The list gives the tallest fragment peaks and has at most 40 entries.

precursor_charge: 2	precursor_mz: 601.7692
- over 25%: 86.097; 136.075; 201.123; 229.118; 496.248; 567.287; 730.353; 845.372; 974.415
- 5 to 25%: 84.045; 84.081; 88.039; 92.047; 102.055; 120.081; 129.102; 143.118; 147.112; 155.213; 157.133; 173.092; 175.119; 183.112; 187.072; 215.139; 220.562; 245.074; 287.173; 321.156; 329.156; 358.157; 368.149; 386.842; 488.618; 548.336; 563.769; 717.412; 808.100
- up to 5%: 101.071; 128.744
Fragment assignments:
a2: 201.12
imm. L/I: 86.10
b2: 229.12
y7: 845.37
y4: 496.25
y5: 567.29
y6: 730.35
imm. Y: 136.08
y8: 974.42
y1: 175.12
b3: 358.16
a1: 88.04
internal ED: 245.07
imm. E-H2O: 84.05
imm. E: 102.06
y2-NH3: 321.16
Peptide call: DLEDYAGTYR
Match probability: 0.99
Modified residues: none; Chemical formula: C52H75N13O20; Error: -1.1 ppm; Share of listed intensity explained: 71%; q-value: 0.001; Neutral mass: 1201.524 Da

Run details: Sample conditions: organism: bacterioplankton community (unclassified bacteria); material: seawater, 0.2-3 µm filter fraction (free-living bacteria); setting: coastal North Sea, 1 m depth, spring phytoplankton bloom; time: sampling day 7; time of day: 9 pm (late); fraction: gel slice 20. Protein cleavage by trypsin. Instrument: Q Exactive, HCD.